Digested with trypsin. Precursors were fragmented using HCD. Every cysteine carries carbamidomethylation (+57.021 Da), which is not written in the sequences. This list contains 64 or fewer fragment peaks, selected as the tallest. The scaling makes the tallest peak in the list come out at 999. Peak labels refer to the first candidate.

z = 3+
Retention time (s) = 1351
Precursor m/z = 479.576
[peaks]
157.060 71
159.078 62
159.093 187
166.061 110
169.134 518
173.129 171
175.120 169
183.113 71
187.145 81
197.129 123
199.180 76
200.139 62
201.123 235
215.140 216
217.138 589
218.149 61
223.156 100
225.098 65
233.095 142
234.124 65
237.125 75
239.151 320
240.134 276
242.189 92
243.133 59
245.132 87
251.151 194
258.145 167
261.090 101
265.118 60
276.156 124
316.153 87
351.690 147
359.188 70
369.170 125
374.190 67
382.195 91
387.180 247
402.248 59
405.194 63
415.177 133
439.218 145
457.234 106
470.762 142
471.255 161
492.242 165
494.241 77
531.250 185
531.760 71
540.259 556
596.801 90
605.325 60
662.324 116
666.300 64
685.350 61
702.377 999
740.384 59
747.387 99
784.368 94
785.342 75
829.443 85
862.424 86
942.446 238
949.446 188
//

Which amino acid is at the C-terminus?
K = lysine.

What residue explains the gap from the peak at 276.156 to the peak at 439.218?
The distance between the peaks is 163.062, which fits the residue mass of tyrosine (Y), 163.063.

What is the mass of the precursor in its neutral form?
1435.706 Da, from (m/z − 1.00728) × 3.

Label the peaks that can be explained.
276.156  y2 +EK
439.218  y3 +Y
540.259  y4 +T
740.384  y6 +SI
942.446  y8 +SD
596.801  y10(2+) +LH
662.324  y11(2+) +M
245.132  b2 +IM
784.368  b7
258.145  y2-H2O
531.250  y9-H2O(2+)
217.138  a2
316.153  DSI internal

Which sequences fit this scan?
1) IMLHSDSITYEK - firm, 99%

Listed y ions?
y2, y3, y4, y6, y8, y10 and y11.

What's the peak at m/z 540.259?
m/z 540.259 is identified as y4, representing the last 4 residues (TYEK), charge 1+.

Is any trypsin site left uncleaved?
No site was missed.

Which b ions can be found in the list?
b2 and b7.